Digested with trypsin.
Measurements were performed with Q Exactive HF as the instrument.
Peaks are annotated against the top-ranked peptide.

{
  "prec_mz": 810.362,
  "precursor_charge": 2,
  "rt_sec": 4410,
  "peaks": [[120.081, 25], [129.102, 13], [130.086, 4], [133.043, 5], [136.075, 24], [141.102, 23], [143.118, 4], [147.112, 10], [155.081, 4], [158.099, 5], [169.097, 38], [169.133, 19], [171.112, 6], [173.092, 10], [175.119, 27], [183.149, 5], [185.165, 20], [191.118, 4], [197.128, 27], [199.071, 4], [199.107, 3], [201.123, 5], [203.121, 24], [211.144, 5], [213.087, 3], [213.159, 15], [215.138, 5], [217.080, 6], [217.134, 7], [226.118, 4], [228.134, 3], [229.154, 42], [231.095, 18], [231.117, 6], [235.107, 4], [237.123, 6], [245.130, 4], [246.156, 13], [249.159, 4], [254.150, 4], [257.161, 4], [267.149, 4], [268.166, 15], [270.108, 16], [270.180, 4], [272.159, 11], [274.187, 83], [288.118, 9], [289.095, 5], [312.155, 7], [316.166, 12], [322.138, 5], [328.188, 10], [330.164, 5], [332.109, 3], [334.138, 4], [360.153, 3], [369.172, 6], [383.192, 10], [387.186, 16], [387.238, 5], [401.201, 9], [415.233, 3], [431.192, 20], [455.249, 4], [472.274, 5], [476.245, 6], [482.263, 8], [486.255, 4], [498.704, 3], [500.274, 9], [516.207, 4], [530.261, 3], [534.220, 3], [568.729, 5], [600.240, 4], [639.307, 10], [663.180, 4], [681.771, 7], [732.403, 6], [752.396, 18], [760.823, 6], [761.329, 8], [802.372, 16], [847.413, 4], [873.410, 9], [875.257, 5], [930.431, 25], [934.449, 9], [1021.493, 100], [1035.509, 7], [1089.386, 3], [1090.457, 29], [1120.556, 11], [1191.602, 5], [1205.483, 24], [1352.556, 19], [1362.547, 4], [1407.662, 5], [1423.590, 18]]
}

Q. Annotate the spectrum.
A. y2 = 274.187; y9 = 1090.457; b2 = 197.128; y1 = 175.119; Imm-F = 120.081; y8 = 930.431; Imm-Y = 136.075; y10 = 1205.483; int PAFD = 431.192; y11 = 1352.556; a2 = 169.133; y12 = 1423.590; y6 = 802.372; b3 = 268.166; int PAF = 316.166; y5 = 639.307; y7 = 873.410; y13²⁺ 13C = 761.329; y4 = 476.245; y13²⁺ = 760.823; Imm-C(cam) = 133.043; int C(+57.02)GA = 289.095; a4 = 387.238; y2-NH3 = 257.161; int AFD = 334.138; b4 = 415.233; b5 = 530.261

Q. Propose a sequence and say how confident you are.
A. VPAFDC(+57.02)GAYYSDVR
Assignment confidence: high
Lower-ranked matches: none in contention